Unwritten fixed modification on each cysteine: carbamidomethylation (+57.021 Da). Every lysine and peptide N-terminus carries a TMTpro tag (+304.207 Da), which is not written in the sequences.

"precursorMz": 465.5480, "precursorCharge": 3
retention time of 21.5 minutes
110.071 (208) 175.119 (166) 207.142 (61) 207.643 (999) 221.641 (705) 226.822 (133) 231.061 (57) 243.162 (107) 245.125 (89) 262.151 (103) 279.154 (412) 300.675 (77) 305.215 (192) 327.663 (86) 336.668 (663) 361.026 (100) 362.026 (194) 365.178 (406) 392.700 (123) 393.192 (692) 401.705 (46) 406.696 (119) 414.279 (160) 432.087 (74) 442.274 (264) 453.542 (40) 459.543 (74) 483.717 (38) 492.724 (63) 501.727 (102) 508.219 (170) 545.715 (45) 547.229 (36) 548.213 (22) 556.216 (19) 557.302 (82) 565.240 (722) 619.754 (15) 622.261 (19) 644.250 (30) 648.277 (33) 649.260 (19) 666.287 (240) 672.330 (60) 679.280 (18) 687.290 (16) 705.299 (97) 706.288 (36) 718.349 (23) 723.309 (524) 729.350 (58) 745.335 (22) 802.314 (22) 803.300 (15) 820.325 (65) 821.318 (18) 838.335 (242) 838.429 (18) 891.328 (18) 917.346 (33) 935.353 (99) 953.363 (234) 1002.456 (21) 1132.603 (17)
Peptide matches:
  HDDGTGDMSR, secure, 99%
Molecular formula: C48[13C]7H88N16[15N]2O22S | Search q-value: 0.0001 | Residues whose order the peaks leave open: none
Peak identities:
110.071 (208)[Imm-H] 175.119 (166)[y(1)] 207.142 (61)[unknown] 207.643 (999)[unknown] 221.641 (705)[b(1)(2+)] 226.822 (133)[unknown] 231.061 (57)[internal-DD] 243.162 (107)[unknown] 245.125 (89)[y(2)-NH3] 262.151 (103)[y(2)] 279.154 (412)[b(2)(2+)] 300.675 (77)[unknown] 305.215 (192)[cleaved tag] 327.663 (86)[b(3)-H2O(2+)] 336.668 (663)[b(3)(2+)] 361.026 (100)[unknown] 362.026 (194)[unknown] 365.178 (406)[b(4)(2+)] 392.700 (123)[unknown] 393.192 (692)[y(3)] 401.705 (46)[unknown] 406.696 (119)[b(5)-H2O(2+)] 414.279 (160)[a(1)] 432.087 (74)[unknown] 442.274 (264)[b(1)] 453.542 (40)[unknown] 459.543 (74)[precursor-H2O(3+)] 483.717 (38)[unknown] 492.724 (63)[b(7)-H2O(2+)] 501.727 (102)[b(7)(2+)] 508.219 (170)[y(4)] 545.715 (45)[unknown] 547.229 (36)[y(5)-H2O] 548.213 (22)[y(5)-NH3] 556.216 (19)[unknown] 557.302 (82)[b(2)] 565.240 (722)[y(5)] 619.754 (15)[unknown] 622.261 (19)[unknown] 644.250 (30)[unknown] 648.277 (33)[y(6)-H2O] 649.260 (19)[y(6)-NH3] 666.287 (240)[y(6)] 672.330 (60)[b(3)] 679.280 (18)[unknown] 687.290 (16)[unknown] 705.299 (97)[y(7)-H2O] 706.288 (36)[y(7)-NH3] 718.349 (23)[unknown] 723.309 (524)[y(7)] 729.350 (58)[b(4)] 745.335 (22)[unknown] 802.314 (22)[unknown] 803.300 (15)[unknown] 820.325 (65)[y(8)-H2O] 821.318 (18)[y(8)-NH3] 838.335 (242)[y(8)] 838.429 (18)[unknown] 891.328 (18)[unknown] 917.346 (33)[unknown] 935.353 (99)[y(9)-H2O] 953.363 (234)[y(9)] 1002.456 (21)[unknown] 1132.603 (17)[unknown]

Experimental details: Digestion was done with trypsin. The data come from Orbitrap Fusion Lumos.